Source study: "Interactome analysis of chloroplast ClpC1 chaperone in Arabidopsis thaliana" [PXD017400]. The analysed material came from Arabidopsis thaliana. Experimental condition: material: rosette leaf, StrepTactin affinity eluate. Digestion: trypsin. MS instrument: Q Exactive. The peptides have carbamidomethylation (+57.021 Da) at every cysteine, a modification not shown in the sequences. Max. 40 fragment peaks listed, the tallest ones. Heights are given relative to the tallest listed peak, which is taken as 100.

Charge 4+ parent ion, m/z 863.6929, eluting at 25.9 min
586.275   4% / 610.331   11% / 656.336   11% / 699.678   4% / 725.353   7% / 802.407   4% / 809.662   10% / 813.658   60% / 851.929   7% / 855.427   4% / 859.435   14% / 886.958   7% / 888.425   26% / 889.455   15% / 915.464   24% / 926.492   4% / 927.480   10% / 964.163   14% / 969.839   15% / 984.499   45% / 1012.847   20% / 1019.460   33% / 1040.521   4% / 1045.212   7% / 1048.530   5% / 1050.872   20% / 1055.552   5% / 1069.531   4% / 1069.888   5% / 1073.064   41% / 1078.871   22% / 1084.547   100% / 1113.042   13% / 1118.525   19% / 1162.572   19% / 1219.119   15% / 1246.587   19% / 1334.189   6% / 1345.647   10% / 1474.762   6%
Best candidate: TVTNEQLTKLVEEHGAVEKVQVMYDKYSGR (0.99)
Modified residues: none; Monoisotopic mass: 3450.7453 Da; Precursor mass error: -0.8 ppm; Cleavages seen: 20 of 29; Residues the ladder does not order: T1-V2, Q6-L7, T8-K9, A16-K19, K26-Y27, S28-R30
Identified fragments:
  610.33 y5+
  725.35 y6+
  888.43 y7+
  1019.46 y8+
  1118.53 y9+
  1246.59 y10+
  1345.65 y11+
  886.96 y15++
  915.46 y16++
  656.34 y17+++
  1048.53 y18++
  1113.04 y19++
  1162.57 y20++
  1219.12 y21++
  889.46 y23+++
  969.84 y25+++
  1012.85 y26+++
  1050.87 y27+++
  1084.55 y28+++
  1045.21 b27+++
  859.44 precursor-NH3++++